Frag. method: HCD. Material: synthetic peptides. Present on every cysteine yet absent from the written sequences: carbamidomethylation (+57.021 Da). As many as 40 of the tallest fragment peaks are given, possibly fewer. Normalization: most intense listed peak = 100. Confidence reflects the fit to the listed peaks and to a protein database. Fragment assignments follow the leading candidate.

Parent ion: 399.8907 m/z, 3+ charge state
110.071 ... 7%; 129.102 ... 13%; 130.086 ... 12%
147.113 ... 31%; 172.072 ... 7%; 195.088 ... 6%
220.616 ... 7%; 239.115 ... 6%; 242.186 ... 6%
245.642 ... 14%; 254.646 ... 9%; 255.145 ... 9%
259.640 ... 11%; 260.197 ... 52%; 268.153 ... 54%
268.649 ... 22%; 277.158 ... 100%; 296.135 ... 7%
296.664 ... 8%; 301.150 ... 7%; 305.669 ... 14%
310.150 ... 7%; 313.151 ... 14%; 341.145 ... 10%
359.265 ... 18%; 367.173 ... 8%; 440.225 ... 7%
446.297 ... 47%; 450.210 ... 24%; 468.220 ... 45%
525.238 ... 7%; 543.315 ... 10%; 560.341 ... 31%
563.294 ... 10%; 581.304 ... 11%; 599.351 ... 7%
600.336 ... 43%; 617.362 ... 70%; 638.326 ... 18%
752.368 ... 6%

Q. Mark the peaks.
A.
617.362  y6
260.197  y2
446.297  y4
468.220  b5
600.336  y6-NH3
147.113  y1
560.341  y5
450.210  b5-H2O
638.326  b7
359.265  y3
129.102  y1-H2O
130.086  y1-NH3
581.304  b6
563.294  b6-H2O
543.315  y5-NH3
367.173  b4
296.135  internal THG
599.351  y6-H2O
301.150  internal NSV
110.071  immonium H
310.150  b3
440.225  a5
172.072  internal GN
239.115  internal TH
242.186  y2-H2O
752.368  b8
195.088  internal HG

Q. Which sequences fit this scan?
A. ATHGTLGNSVLK
Chance of being right: 99%

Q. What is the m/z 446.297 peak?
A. m/z 446.297 corresponds to y4, i.e. the last 4 residues (SVLK), charge 1+.